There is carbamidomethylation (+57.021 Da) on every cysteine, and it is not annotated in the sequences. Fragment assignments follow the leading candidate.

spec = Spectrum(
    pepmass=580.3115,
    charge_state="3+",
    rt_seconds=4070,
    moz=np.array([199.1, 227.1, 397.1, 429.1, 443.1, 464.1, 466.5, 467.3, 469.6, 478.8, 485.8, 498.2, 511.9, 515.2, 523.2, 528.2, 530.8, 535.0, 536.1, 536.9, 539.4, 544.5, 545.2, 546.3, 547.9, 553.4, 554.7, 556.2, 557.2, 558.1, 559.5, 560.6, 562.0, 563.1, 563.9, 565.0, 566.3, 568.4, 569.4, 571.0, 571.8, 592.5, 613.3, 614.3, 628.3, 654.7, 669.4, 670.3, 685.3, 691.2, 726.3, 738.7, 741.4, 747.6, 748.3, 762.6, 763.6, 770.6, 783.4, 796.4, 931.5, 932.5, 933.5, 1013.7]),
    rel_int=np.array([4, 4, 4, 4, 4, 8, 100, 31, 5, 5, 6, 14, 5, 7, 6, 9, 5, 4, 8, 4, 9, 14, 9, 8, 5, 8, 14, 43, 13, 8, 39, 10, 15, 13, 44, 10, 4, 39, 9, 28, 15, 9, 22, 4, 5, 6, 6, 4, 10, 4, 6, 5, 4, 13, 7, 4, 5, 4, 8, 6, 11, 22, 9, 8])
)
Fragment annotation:
563.9,b11^2
556.2,y5 or b6
613.3,y6
498.2,b10-H2O^2
554.7,b11-H2O^2
747.6,b15^2
592.5,y11^2 or b12^2
528.2,a6
536.1,y10^2
783.4,y8
669.4,b7
726.3,y7
478.8,b9^2
614.3,y6 isotope
397.1,b4-NH3
741.4,y15^2
Suggested sequence: QEGVAALWTGIGPNVAR, 0.99
Modifications: none
Chemical formula: C77H123N23O23
Share of listed intensity explained: 27%
Measured neutral mass: 1737.913 Da
Stretches of unproven order: Q1-E2, G3-L7, W8-T9, G12-V15, A16-R17

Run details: Digestion was done with trypsin. Spectra were acquired by CID fragmentation. Fragments were measured at unit resolution, so match them within 0.5 m/z.